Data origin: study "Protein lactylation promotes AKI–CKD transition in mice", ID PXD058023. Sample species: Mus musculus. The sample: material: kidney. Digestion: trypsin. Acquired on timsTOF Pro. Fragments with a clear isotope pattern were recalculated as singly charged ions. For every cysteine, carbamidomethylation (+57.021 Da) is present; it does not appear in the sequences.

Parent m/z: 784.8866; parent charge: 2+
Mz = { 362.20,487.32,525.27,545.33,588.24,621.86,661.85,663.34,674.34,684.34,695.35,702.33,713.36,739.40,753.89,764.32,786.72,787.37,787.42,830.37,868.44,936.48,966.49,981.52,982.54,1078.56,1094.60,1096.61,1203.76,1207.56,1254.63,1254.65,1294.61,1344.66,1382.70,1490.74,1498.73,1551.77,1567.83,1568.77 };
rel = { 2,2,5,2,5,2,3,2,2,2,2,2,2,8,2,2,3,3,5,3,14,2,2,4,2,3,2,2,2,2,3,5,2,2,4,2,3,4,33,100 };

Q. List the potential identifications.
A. ADGACLLEK(+86.04)YSQK
Match confidence: highly likely
Next best: nothing close

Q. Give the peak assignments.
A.
parent+	1568.77
y(6)+	868.44
y(5)+	739.40
y(4)+	525.27
b(6)+	588.24
y(9)+	1254.65
y(7)+	981.52
y(11)+	1382.70
b(8)+	830.37
b(11)+	1294.61
b(10)+	1207.56
y(8)+	1094.60
y(10)++	663.34
y(3)+	362.20

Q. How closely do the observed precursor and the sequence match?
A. Calculation gives m/z 784.8849, hence an error of +2.2 ppm.

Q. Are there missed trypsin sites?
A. Count: 0.